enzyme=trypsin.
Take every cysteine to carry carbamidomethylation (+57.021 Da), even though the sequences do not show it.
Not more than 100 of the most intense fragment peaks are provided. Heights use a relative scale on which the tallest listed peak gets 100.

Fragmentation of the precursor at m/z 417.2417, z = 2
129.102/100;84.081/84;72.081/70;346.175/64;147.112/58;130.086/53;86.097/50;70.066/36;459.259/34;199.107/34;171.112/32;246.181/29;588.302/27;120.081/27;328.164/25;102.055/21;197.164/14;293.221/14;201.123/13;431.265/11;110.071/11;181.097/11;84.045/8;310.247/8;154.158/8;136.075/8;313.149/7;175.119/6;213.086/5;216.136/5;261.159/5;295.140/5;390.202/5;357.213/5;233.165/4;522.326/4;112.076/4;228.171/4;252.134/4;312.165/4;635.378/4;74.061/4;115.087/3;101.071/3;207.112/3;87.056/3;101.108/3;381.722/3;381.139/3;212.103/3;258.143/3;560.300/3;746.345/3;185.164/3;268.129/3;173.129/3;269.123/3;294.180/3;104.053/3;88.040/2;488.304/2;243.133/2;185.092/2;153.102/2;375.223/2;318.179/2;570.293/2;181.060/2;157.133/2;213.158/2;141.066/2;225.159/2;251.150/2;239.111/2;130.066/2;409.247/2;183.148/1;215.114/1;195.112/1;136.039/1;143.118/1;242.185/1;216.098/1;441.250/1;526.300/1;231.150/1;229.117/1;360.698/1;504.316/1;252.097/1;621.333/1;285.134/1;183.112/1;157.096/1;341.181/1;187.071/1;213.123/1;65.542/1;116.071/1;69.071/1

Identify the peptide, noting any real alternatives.
TPFLEVK, probable

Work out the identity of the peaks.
[(70.066, "imm P"), (72.081, "imm V"), (74.061, "a1"), (84.045, "imm E-H2O"), (84.081, "imm K-NH3"), (86.097, "imm L/I"), (101.108, "imm K"), (102.055, "imm E"), (120.081, "imm F"), (129.102, "y1-H2O"), (130.086, "y1-NH3"), (147.112, "y1"), (171.112, "a2"), (181.097, "b2-H2O"), (199.107, "b2"), (201.123, "int EV-CO"), (228.171, "y2-H2O"), (229.117, "int EV"), (233.165, "int FL-CO"), (243.133, "int LE"), (246.181, "y2"), (261.159, "int FL"), (318.179, "a3"), (328.164, "b3-H2O"), (346.175, "b3"), (357.213, "y3-H2O"), (375.223, "y3"), (390.202, "int FLE"), (431.265, "a4"), (441.250, "b4-H2O"), (459.259, "b4"), (488.304, "y4"), (570.293, "b5-H2O"), (588.302, "b5"), (635.378, "y5")]